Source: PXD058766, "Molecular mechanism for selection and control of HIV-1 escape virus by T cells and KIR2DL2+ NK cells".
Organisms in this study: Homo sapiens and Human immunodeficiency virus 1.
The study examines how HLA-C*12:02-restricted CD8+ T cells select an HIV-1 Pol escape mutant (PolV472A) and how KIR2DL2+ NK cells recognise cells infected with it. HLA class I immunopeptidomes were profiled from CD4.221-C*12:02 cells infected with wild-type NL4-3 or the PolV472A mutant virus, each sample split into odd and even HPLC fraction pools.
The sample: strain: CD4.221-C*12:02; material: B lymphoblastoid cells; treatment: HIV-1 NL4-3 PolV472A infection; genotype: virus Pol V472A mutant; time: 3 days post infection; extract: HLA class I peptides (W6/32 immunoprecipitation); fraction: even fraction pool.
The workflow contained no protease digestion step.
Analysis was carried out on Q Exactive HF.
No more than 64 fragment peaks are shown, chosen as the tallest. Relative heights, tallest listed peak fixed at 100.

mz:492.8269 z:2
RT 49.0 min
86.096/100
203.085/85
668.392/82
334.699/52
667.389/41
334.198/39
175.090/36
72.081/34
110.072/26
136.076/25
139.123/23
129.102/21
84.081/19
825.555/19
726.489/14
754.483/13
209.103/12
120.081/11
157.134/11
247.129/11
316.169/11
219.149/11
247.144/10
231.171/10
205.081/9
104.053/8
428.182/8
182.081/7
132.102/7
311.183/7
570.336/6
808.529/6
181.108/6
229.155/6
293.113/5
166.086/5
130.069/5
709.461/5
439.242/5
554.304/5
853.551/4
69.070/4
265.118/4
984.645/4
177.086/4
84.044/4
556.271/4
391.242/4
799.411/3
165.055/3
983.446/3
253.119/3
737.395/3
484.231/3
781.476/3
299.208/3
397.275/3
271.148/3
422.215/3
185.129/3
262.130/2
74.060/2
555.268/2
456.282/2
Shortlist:
* KAVKDLVVL, 0.75
* KGIATLAVVL, 0.05
* anything else, 0.20
More than one sequence is compatible with the scan.
Measured neutral mass: 983.639 Da
Fragment ions (best match): 72.081: imm(V), 84.081: imm(K-17), 86.096: imm(L/I), 132.102: y1, 231.171: y2, 299.208: b3, 726.489: a7, 754.483: b7, 825.555: a8, 853.551: b8, 984.645: prec